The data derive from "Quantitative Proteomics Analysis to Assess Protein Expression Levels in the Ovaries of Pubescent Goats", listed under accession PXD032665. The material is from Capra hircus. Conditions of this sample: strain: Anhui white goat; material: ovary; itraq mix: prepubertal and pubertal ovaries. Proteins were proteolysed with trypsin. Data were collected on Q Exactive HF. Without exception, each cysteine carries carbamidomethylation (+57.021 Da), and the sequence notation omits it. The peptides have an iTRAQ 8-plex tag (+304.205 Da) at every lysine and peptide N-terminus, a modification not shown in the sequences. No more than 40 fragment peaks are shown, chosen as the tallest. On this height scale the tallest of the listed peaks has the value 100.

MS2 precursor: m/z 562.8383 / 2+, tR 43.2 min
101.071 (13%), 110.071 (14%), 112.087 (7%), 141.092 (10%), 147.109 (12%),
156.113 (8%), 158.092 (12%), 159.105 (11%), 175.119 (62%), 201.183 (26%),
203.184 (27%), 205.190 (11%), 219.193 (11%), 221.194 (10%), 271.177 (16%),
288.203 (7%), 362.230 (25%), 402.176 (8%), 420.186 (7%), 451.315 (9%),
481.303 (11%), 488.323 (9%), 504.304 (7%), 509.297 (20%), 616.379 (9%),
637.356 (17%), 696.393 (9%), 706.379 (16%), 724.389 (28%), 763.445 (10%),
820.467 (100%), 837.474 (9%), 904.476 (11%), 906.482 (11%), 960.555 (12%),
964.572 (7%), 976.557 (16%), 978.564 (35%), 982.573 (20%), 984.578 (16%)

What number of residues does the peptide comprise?
Residues: 7.

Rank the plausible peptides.
  GFQSLLR	99%

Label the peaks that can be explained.
y1	175.12
y2	288.20
y4	488.32
y5	616.38
y6	763.45
b1	362.23
b2	509.30
b3	637.36
b4	724.39
b5	837.47
y1-17	158.09
y2-17	271.18
b4-18	706.38
a2	481.30
a4	696.39
Imm-Q	101.07
Imm-R-17	112.09